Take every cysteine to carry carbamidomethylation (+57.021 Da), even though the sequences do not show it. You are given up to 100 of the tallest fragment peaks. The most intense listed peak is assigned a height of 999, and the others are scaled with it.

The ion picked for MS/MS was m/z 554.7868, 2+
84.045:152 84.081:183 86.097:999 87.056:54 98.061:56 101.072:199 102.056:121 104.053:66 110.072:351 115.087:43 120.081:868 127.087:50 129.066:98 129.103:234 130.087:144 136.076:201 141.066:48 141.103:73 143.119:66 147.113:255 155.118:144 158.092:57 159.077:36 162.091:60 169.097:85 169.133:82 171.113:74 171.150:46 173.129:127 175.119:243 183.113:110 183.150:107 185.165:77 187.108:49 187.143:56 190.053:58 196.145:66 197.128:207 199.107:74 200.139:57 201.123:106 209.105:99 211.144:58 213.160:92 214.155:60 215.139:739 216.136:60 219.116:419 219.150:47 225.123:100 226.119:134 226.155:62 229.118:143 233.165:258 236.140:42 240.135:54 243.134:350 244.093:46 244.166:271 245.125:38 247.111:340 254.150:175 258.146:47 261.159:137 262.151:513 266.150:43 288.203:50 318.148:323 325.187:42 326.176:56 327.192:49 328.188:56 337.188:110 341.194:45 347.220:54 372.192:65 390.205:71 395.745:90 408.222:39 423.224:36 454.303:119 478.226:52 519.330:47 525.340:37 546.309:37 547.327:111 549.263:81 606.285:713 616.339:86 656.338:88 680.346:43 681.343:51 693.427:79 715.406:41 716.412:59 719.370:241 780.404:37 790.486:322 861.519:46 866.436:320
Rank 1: EIFIGATDSR
Conf.: 0.99
Mods: none
Formula: C48H77N13O17
Theoretical neutral mass: 1107.5560 Da
Error: +2.7 ppm
Matched intensity: 40%
Bond coverage: 7 of 9
Protein match: N-acyl-aliphatic-L-amino acid amidohydrolase (C06A6.4, Q5WRS4)
Position in protein: 350-359
Observed mass: 1107.559 Da
Order not fixed by the main ion series: E1-I2, T7-D8
Annotated peaks:
imm E-H2O 84.045
imm L/I 86.097
a1+ 102.056
imm F 120.081
y1-NH3+ 158.092
y1+ 175.119
a2+ 215.139
b2-H2O+ 225.123
b2+ 243.134
y2-NH3+ 245.125
y2+ 262.151
b3-H2O+ 372.192
b3+ 390.205
y4+ 478.226
y5+ 549.263
y6+ 606.285
y7+ 719.370
y8+ 866.436

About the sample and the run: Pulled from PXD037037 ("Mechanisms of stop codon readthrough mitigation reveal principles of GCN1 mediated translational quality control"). The study covers Caenorhabditis elegans and Homo sapiens. Cleavage enzyme: trypsin. The peptide ions were fragmented by HCD; the mass spectrometer was Q Exactive HF.